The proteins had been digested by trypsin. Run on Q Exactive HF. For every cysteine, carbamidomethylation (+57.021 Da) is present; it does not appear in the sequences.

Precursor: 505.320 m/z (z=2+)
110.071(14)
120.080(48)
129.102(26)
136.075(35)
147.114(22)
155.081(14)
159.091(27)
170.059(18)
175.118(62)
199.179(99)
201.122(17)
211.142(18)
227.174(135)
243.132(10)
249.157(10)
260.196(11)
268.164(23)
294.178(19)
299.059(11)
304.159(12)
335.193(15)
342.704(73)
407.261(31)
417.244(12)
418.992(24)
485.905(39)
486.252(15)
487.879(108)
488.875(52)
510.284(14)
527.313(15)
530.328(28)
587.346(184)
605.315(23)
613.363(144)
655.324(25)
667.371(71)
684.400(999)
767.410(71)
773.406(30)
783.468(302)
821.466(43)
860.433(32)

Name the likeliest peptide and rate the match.
  ILVPGLIER [99%]

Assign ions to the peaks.
684.400 is y6, 783.468 is y7, 587.346 is y5, 227.174 is b2, 199.179 is a2, 342.704 is y6++, 667.371 is y6-NH3, 175.118 is y1, 530.328 is y4, 268.164 is int(PGL), 294.178 is y5++, 155.081 is int(PG), 417.244 is y3, 304.159 is y2, 243.132 is int(IE)

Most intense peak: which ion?
m/z 684.400 corresponds to y6, i.e. the last 6 residues (PGLIER), charge 1+.